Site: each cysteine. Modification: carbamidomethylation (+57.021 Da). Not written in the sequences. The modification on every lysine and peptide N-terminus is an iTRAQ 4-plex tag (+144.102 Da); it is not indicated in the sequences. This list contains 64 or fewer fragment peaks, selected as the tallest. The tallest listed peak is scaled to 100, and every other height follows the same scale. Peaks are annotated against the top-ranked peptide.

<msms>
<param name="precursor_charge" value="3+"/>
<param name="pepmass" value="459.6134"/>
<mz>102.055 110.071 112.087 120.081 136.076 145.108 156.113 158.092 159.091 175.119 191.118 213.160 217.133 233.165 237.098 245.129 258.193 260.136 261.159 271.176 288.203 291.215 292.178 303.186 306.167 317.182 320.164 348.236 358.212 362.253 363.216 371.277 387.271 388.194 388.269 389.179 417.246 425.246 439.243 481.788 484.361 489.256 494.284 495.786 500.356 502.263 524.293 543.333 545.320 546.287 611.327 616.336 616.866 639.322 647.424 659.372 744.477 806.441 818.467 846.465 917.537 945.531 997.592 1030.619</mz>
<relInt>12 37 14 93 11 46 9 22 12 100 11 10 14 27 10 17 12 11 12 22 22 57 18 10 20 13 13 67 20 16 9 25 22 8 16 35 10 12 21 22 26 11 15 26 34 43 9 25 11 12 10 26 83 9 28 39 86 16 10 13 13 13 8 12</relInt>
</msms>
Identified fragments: 175.12 y1 +R; 288.20 y2 +L; 387.27 y3 +V; 500.36 y4 +L; 647.42 y5 +F; 744.48 y6 +P; 543.33 y9^2+ +ANR; 292.18 b1 +F; 363.22 b2 +A; 317.18 b4^2+ +NR; 439.24 b6^2+ +PF; 495.79 b7^2+ +L; 545.32 b8^2+ +V; 158.09 y1-NH3; 271.18 y2-NH3; 997.59 y8-NH3; 616.34 b4-NH3; 358.21 int PFL; 112.09 imm(R-NH3); 120.08 imm(F); 145.11 whole tag
Possible identities:
  FANRPFLVLR (confident)
Precursor mass error: -1.9 ppm
Bonds covered: 8 of 9
Neutral mass: 1375.818 Da

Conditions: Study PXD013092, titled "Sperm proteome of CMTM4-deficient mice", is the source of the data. The sample originates from Mus musculus. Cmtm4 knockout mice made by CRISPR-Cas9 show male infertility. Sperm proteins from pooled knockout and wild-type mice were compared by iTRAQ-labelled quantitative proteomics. Recorded for this sample: material: sperm; itraq mix: Cmtm4 knockout and wild type. Cleaved with trypsin. Instrument used: Q Exactive.